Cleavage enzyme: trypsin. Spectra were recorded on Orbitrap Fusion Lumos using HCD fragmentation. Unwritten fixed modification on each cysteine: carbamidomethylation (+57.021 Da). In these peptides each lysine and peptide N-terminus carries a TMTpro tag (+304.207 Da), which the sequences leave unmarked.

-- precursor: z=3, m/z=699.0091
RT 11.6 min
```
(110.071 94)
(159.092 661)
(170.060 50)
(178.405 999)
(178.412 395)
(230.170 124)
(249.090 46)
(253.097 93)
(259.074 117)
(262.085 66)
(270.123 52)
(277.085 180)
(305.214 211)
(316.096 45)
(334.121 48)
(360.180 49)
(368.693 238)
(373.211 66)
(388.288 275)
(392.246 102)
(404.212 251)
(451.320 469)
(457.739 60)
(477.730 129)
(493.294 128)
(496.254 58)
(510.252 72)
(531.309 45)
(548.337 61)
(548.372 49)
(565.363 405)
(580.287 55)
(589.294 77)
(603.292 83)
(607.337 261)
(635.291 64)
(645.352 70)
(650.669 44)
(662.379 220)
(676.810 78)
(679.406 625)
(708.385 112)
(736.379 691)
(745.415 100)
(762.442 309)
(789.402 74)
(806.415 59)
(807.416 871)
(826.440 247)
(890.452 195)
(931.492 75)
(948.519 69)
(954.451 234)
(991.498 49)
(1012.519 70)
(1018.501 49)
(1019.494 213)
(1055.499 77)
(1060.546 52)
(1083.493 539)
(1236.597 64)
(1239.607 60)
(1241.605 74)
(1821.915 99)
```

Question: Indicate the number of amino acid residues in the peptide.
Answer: Peptide length = 12 residues.

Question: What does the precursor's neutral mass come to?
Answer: 2094.005 Da, which is the difference m/z − 1.00728 multiplied by 3.

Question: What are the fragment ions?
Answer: 451.320 (y1+ +K) | 565.363 (y2+ +N) | 679.406 (y3+ +N) | 826.440 (y4+ +M(+15.99)) | 1012.519 (y5+ +W) | 392.246 (b1+ +S) | 493.294 (b2+ +T) | 607.337 (b3+ +N) | 736.379 (b4+ +E) | 807.416 (b5+ +A) | 954.451 (b6+ +M(+15.99)) | 1083.493 (b7+ +E) | 548.337 (y2-NH3+) | 662.379 (y3-NH3+) | 762.442 (y4-CH4SO+) | 948.519 (y5-CH4SO+) | 789.402 (b5-H2O+) | 890.452 (b6-CH4SO+) | 1019.494 (b7-CH4SO+) | 708.385 (a4+) | 1055.499 (a7+) | 249.090 (int(M(+15.99)E-CO)) | 259.074 (int(M(+15.99)E-H2O)) | 262.085 (int(M(+15.99)N)) | 277.085 (int(M(+15.99)E)) | 334.121 (int(WM(+15.99))) | 159.092 (imm(W)) | 305.214 (cleaved tag)

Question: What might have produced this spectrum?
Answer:
#1 STNEAM(+15.99)EWM(+15.99)NNK 99%

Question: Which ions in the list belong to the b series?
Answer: b1, b2, b3, b4, b5, b6 and b7.

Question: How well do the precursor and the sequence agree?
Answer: Calc. m/z 699.0075, error +2.3 ppm.

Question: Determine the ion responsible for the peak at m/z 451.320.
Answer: The annotation at m/z 451.320 is y1+, which stands for the last residue (K), charge 1+.

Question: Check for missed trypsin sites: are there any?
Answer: No site was missed.